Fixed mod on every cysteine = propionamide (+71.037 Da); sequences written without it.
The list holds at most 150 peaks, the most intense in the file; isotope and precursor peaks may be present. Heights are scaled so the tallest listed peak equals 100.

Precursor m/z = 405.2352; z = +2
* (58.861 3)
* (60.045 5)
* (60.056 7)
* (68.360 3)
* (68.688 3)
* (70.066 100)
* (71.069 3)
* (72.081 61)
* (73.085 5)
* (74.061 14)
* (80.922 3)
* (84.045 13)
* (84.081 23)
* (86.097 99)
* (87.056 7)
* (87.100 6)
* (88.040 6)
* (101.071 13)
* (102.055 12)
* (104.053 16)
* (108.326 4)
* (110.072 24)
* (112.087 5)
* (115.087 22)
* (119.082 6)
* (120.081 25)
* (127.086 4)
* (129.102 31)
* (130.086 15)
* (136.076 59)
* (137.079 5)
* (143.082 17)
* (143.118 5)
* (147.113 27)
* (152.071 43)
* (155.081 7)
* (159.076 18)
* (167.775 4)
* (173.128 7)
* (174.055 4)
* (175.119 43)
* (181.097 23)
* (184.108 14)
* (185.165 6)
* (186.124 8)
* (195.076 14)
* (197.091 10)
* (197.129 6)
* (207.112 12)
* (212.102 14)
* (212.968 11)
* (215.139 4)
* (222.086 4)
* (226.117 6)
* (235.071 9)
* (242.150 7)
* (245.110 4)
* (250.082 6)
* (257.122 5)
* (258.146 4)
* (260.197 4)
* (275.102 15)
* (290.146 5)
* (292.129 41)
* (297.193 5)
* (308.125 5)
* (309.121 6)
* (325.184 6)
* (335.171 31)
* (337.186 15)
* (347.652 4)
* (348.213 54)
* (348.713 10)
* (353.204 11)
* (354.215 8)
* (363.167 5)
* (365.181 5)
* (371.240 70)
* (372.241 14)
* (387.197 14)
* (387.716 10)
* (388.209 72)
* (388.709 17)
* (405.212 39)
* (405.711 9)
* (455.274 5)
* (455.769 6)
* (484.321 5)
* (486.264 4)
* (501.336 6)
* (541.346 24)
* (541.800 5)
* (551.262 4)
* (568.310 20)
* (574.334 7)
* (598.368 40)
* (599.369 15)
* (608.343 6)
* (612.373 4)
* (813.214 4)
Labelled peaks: 175.119 -> y1; 371.240 -> y3; 484.321 -> y4; 541.346 -> y5; 598.368 -> y6; 348.213 -> y7++; 212.102 -> b2; 354.215 -> y3-NH3; 195.076 -> b2-NH3; 309.121 -> b4-NH3; 87.056 -> a1; 184.108 -> a2; 325.184 -> internal PGGL; 70.066 -> immonium P; 72.081 -> immonium V; 86.097 -> immonium L/I; 112.087 -> immonium R-NH3; 71.069 -> immonium P iso1; 73.085 -> immonium V iso1; 87.100 -> immonium L/I iso1; 348.713 -> y7++ iso1; 372.241 -> y3 iso1; 599.369 -> y6 iso1
Interpretation: NPGGLPVR
Confidence: 0.99
Not ruled out: none found
Elemental formula: C35H60N12O10 | Precursor mass error: +0.4 ppm | Share of listed intensity explained: 40% | Cleavages seen: 6 of 7 | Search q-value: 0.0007 | Source protein: Elongator complex protein 1 (ELP1, E1BBQ3) | Taxon: Bos taurus

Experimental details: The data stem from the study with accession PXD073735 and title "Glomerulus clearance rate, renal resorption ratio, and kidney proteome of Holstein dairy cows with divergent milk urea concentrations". The material is from Bos taurus. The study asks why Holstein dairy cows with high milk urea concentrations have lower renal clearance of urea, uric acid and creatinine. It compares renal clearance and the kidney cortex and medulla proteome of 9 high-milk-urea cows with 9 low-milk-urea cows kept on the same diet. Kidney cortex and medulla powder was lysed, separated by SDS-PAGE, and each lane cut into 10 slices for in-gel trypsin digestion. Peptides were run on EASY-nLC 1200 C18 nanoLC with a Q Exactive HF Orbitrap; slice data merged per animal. Experimental condition: strain: German Holstein; material: kidney cortex and medulla; medium: total mixed ration, 15% crude protein. The proteins were cleaved with trypsin. MS/MS acquired on Q Exactive HF.